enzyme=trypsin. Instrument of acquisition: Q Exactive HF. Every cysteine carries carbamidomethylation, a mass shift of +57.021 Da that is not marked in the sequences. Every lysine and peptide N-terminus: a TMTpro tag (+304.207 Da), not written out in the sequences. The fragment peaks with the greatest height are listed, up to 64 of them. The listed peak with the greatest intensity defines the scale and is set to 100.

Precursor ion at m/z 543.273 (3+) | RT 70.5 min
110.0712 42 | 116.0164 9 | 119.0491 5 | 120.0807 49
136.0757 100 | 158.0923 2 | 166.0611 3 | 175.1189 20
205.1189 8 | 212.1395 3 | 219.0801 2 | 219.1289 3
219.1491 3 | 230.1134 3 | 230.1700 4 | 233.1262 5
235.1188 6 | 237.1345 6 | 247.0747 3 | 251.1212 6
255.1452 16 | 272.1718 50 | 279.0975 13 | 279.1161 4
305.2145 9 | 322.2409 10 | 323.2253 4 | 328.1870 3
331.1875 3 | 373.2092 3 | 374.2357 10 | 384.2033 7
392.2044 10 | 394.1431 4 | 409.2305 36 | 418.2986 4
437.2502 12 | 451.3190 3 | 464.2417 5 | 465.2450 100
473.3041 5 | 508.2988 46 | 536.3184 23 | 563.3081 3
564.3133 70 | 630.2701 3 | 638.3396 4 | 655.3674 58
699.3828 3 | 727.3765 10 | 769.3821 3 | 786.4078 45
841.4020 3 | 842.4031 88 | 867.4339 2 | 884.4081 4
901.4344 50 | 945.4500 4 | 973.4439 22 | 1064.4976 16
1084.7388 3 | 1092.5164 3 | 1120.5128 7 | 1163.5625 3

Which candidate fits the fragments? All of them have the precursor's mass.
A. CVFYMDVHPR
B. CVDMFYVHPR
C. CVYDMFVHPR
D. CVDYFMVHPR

C, peptide CVYDMFVHPR.

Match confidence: 99%
Explained peaks:
- 110.0712: imm(H)
- 120.0807: imm(F)
- 136.0757: imm(Y)
- 158.0923: y1-NH3
- 175.1189: y1
- 205.1189: y3^2+
- 219.0801: internal DM-CO
- 235.1188: internal HP
- 237.1345: internal VH
- 247.0747: internal DM
- 251.1212: internal MF-CO
- 255.1452: y2-NH3
- 272.1718: y2
- 279.0975: internal YD
- 279.1161: internal MF
- 305.2145: intact tag
- 328.1870: y5^2+
- 384.2033: internal FVH
- 392.2044: y3-NH3
- 394.1431: internal DMF
- 409.2305: y3
- 437.2502: a1
- 465.2450: b1
- 508.2988: y4
- 536.3184: a2
- 564.3133: b2
- 638.3396: y5-NH3
- 655.3674: y5
- 699.3828: a3
- 727.3765: b3
- 769.3821: y6-NH3
- 786.4078: y6
- 842.4031: b4
- 884.4081: y7-NH3
- 901.4344: y7
- 945.4500: a5
- 973.4439: b5
- 1064.4976: y8
- 1092.5164: a6
- 1120.5128: b6
- 1163.5625: y9